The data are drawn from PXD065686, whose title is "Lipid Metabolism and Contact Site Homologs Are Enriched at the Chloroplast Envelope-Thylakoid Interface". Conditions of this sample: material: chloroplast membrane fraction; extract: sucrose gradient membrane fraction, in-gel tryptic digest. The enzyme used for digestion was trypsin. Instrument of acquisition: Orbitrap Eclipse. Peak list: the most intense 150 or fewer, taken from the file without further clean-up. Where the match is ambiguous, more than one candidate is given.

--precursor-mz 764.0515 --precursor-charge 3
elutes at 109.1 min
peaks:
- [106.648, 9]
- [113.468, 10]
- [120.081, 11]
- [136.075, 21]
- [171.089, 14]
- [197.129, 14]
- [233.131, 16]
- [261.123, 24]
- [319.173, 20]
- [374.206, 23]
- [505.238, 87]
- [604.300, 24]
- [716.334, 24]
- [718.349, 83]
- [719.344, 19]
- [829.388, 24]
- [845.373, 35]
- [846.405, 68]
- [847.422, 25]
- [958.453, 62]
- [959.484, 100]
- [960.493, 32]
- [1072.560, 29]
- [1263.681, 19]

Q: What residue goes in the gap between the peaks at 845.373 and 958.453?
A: Difference 113.080, in line with leucine or isoleucine (L/I) (residue mass 113.084).

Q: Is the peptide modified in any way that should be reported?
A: Yes, the peptide has carbamidomethylation on C4.

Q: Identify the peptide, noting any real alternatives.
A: EALC(+57.02)ELELPYILQNVGEGSR (0.99)

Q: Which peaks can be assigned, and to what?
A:
Y immonium	136.075
internal PY	261.123
y3	319.173
internal LPY	374.206
y5	505.238
y6	604.300
b6	716.334
y7	718.349
y8-NH3	829.388
b7	845.373
y8	846.405
b8	958.453
y9	959.484
y9 isotope	960.493
y10	1072.560

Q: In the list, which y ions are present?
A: y3, y5, y6, y7, y8, y9 and y10.

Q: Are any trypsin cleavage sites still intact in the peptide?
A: No missed sites.

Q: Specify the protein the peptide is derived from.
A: GST N-terminal domain-containing protein (KIW84_010029, A0A9D5B978, Pisum sativum), residues 252 to 271.